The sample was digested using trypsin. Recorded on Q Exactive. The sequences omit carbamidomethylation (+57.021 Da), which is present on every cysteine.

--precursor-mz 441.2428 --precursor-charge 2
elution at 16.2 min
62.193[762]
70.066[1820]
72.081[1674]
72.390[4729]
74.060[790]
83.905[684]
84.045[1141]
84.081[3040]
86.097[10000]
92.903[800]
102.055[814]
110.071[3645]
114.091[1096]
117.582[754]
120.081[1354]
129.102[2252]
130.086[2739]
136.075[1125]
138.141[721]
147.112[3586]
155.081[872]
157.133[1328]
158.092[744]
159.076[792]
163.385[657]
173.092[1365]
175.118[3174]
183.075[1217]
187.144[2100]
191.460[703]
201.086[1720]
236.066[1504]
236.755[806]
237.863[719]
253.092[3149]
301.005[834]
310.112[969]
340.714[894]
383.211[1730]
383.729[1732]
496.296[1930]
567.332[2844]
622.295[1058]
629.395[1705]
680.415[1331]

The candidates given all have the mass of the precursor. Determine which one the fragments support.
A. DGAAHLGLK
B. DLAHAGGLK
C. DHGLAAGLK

The answer is C, DHGLAAGLK. Per candidate, the matched b and y ions number 3 for A, 3 for B and 6 for C.

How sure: 0.99
Explained peaks: 147.112: y1, 629.395: y7, 383.729: y8 2+, 253.092: b2, 310.112: b3, 622.295: b7, 129.102: y1-H2O, 130.086: y1-NH3, 84.081: imm(K-NH3), 86.097: imm(L/I), 110.071: imm(H)
Probable co-eluting peptide: EALALAHR [z=2] - 175.118: y1, 201.086: b2, 383.211: y3, 496.296: y4, 567.332: y5, 680.415: y6